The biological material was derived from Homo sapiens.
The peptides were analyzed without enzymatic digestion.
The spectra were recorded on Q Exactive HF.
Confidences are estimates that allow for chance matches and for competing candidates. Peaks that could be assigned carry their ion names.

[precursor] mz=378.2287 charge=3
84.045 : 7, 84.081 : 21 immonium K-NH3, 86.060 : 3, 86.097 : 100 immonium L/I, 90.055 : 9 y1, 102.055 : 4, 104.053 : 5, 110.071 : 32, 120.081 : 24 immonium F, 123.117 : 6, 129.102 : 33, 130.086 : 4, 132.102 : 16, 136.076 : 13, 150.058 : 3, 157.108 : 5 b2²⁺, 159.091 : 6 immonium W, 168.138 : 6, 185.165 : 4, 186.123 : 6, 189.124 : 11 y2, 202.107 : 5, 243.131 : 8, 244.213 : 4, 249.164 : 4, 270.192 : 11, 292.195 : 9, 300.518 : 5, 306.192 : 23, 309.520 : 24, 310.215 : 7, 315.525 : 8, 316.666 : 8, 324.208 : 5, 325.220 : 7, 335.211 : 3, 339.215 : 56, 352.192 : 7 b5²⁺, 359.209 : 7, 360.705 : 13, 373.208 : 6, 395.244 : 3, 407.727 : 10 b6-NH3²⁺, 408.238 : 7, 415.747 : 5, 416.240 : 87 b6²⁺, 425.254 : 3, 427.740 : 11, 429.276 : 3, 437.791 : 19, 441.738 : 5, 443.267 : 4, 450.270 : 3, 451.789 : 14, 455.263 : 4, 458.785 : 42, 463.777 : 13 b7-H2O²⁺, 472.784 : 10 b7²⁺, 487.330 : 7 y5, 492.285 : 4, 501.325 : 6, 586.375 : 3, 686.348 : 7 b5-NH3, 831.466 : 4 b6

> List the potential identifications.
RRFWGKIVA [0.99]

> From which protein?
GTP-binding protein GEM (GEM, P55040), residues 267 to 275.

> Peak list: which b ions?
b2, b5, b6 and b7.

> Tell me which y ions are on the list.
y1, y2 and y5.